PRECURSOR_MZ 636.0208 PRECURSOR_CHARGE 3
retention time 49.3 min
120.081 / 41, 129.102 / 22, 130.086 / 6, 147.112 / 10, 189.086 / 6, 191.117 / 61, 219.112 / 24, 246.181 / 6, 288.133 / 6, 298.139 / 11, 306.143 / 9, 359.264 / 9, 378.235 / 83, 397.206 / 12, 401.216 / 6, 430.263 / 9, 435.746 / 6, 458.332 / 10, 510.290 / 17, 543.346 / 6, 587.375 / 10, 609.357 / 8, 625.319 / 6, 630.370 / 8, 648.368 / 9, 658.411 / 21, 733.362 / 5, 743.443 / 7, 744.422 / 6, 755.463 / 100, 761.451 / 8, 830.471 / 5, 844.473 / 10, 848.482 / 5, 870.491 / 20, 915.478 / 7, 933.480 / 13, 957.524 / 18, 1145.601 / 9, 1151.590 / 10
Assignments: {"y1 +K": 147.11, "y2 +V": 246.18, "y3 +L": 359.26, "y4 +V": 458.33, "y5 +E": 587.38, "y6 +A": 658.41, "y7 +P": 755.46, "y7++": 378.24, "y8 +D": 870.49, "y8++": 435.75, "y9 +S": 957.52, "y11 +ST": 1145.60, "y14++ +KTI": 744.42, "y16++ +SL": 844.47, "b2 +AF": 219.11, "b3 +S": 306.14, "b6 +LKT": 648.37, "b7 +I": 761.45, "b8 +S": 848.48, "b11 +TSD": 1151.59, "y1-H2O": 129.10, "y1-NH3": 130.09, "b3-H2O": 288.13, "b4-H2O": 401.22, "b7-H2O": 743.44, "b8-H2O": 830.47, "a2": 191.12, "ST internal": 189.09, "PAE internal": 298.14, "PAEV internal": 397.21, "SLKT internal": 430.26, "PAEVL internal": 510.29, "PAEVLV internal": 609.36, "F immonium": 120.08}
Proposed sequence: AFSLKTISTSDPAEVLVK - 0.99
Modifications: none
Monoisotopic mass: 1905.0459 Da
Precursor mass error: -2.8 ppm
Explained intensity: 93%
Taxon: Homo sapiens

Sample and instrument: Biological source: Homo sapiens. Digestion of the proteins employed trypsin. Tandem mass spectra were obtained by HCD.